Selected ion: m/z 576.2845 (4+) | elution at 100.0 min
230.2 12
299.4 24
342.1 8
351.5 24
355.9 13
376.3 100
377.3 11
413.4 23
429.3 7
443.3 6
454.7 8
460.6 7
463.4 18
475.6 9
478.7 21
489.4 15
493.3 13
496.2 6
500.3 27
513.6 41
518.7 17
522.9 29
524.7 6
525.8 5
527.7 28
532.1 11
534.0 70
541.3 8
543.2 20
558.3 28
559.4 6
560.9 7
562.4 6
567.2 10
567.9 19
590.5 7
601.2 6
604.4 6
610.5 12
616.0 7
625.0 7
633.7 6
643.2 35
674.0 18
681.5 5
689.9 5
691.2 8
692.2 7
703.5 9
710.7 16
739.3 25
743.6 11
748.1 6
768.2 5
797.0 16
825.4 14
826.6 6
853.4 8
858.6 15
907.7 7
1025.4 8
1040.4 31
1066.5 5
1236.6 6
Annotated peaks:
y1: 376.3
y2: 489.4
y3: 604.4
y4++: 351.5
y7: 1066.5
y7++: 534.0
y8++: 590.5
y9++: 674.0
y10++: 739.3
y11++: 797.0
y12++: 853.4
b3: 443.3
b4: 500.3
b5++: 299.4
b6++: 355.9
b7: 825.4
b7++: 413.4
b8++: 478.7
b9++: 562.4
b10: 1236.6
y8-H3PO4++: 541.3
y9-H3PO4++: 625.0
y11-H3PO4++: 748.1
b9-H3PO4++: 513.6
b15-H3PO4++: 858.6
y1 M+1: 377.3
Potential peptides:
  [+229.1629]-AAAGPLDMS[+79.9663]LPST[+79.9663]PDIK[+229.1629] [leaning, 75%]
  [+229.1629]-AAAGPLDMS[+79.9663]LPS[+79.9663]TPDIK[+229.1629] [doubtful, 20%]
Positional isomers that this scan does not fully resolve.
Organism: Homo sapiens

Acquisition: Taxon: Homo sapiens. Conditions of this sample: strain: HEK293T; material: cells; extract: phosphopeptide enrichment (Fe-NTA); fraction: 5. enzyme=trypsin. Acquired on Orbitrap Fusion Lumos with CID. MS2 resolution: low (0.5 m/z tolerance).